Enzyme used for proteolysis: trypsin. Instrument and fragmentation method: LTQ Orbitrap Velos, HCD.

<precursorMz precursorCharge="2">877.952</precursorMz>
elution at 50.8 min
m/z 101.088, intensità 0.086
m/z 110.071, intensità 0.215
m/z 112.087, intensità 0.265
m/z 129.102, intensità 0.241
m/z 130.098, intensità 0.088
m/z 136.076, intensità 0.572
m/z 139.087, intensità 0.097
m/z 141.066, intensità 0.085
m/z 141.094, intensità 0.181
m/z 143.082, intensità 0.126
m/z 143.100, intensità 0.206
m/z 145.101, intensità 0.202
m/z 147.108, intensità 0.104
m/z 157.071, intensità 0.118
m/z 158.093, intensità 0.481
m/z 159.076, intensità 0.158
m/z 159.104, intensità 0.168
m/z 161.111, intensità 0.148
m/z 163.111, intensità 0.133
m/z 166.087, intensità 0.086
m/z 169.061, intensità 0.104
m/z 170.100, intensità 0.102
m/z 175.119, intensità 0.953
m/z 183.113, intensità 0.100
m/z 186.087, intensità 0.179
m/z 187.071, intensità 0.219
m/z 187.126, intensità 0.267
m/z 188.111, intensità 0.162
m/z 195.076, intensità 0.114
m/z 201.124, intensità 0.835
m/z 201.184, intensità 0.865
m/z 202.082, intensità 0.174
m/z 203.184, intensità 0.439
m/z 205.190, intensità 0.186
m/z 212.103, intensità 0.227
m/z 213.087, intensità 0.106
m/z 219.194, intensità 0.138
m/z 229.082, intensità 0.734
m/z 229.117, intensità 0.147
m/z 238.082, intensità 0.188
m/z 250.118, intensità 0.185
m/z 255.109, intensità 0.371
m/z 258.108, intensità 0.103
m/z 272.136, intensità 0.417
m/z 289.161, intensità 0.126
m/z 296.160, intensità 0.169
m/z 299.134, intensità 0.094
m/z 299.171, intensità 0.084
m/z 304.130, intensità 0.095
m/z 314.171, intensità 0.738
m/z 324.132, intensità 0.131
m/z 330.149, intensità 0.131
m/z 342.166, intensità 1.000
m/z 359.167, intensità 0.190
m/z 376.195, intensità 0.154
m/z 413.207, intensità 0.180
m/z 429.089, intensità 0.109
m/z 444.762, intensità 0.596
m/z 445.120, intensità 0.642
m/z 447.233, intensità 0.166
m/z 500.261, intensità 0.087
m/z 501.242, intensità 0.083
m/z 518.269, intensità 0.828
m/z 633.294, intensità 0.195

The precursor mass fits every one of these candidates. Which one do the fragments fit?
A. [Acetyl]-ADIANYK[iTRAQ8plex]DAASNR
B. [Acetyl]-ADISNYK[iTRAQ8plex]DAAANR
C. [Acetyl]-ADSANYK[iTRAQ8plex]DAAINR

[Acetyl]-ADIANYK[iTRAQ8plex]DAASNR, candidate A.

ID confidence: confident
Ions assigned: immonium R-NH3 112.087; immonium Y 136.076; AS-H2O internal 141.066; AA internal 143.082; y1-NH3 158.093; AS internal 159.076; y1 175.119; AN internal 186.087; DA internal 187.071; DI-CO internal 201.124; SN internal 202.082; b2 229.082; DI internal 229.117; DAA internal 258.108; y2-NH3 272.136; y2 289.161; IAN internal 299.171; a3 314.171; b3 342.166; y3-NH3 359.167; y3 376.195; b4 413.207; y4 447.233; y5-H2O 500.261; y5-NH3 501.242; y5 518.269; y6 633.294